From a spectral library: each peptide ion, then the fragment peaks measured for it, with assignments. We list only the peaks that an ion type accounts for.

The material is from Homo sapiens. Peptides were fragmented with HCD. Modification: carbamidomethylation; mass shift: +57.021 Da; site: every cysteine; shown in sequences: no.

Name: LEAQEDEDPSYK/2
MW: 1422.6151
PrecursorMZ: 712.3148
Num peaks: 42
101.071 8 immonium Q
102.055 9 immonium E
129.102 13 y1-H2O
130.086 6 y1-NH3
136.076 10 immonium Y
147.113 11 y1
167.081 2 internal PS-H2O
172.108 2 internal AQ-CO
183.076 13 internal EA-H2O
185.092 5 internal PS
200.103 24 internal AQ
201.088 2 internal EA
215.139 82 a2
243.134 94 b2
245.077 5 internal ED
251.102 4 internal SY
258.108 4 internal QE
310.176 14 y2
311.135 8 internal EAQ-H2O
314.170 16 b3
329.146 6 internal EAQ
330.145 5 internal PSY-H2O
348.155 4 internal PSY
397.206 6 y3
442.227 5 b4
444.171 2 internal AQED
476.250 6 y4-H2O
489.142 1 internal EDED
494.260 100 y4
546.727 7 y9-H2O²⁺
555.732 1 y9²⁺
571.266 1 b5
609.286 10 y5
720.313 2 y6-H2O
738.328 11 y6
853.355 24 y7
964.379 6 y8-H2O
982.398 38 y8
1092.444 2 y9-H2O
1093.438 10 y9-NH3
1110.455 9 y9
1181.494 33 y10
Conf.: 99%

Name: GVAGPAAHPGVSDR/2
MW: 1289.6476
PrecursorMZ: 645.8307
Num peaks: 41
110.072 2 immonium H
129.102 12 a2
157.097 12 b2
169.097 2 internal PA
175.119 13 y1
209.104 1 internal AH
226.118 4 internal AGP
228.134 3 b3
235.119 1 internal HP
240.134 4 internal PAA
254.150 1 internal PGV
257.160 6 a4
285.155 5 b4
297.156 4 internal AGPA
375.186 1 y7-H2O²⁺
377.183 6 y3
384.192 6 y7²⁺
419.710 4 y8²⁺
453.246 2 b6
455.229 2 y9²⁺
476.247 1 y4
496.288 5 a7
503.757 39 y10²⁺
506.269 2 b7-H2O
524.281 6 b7
532.269 44 y11²⁺
567.787 43 y12²⁺
612.306 1 y6-H2O
630.321 100 y6
633.350 10 a8
636.824 1 p-H2O²⁺
643.327 2 b8-H2O
661.342 24 b8
749.372 2 y7-H2O
767.379 38 y7
838.417 21 y8
909.450 8 y9
1006.508 26 y10
1063.521 13 y11
1117.543 2 y12-NH3
1134.564 9 y12
Conf.: 99%

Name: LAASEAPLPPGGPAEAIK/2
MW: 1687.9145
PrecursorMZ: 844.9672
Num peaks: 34
157.134 5 a2
159.077 3 internal AS
183.150 6 internal PL-CO
185.130 10 b2
199.072 4 internal SE-H2O
201.088 4 internal EA
211.145 9 internal PL
212.104 2 internal PGG
217.083 5 internal SE
230.115 2 internal AAS
256.167 6 b3
270.110 12 internal ASE-H2O
282.182 5 internal APL
288.120 12 internal ASE
359.158 8 internal AASE
385.173 2 internal SEAP
420.238 2 y9²⁺
454.233 16 b5-H2O
468.763 16 y10²⁺
472.242 5 b5
477.249 3 internal PPGGPA
525.270 10 b6-H2O
543.280 4 b6
628.368 5 y6
640.334 2 b7
742.416 13 y8
753.413 5 b8
839.468 15 y9
918.509 10 y10-H2O
936.519 100 y10
1049.604 3 y11
1128.655 2 y12-H2O
1146.657 45 y12
1217.688 8 y13
Conf.: 99%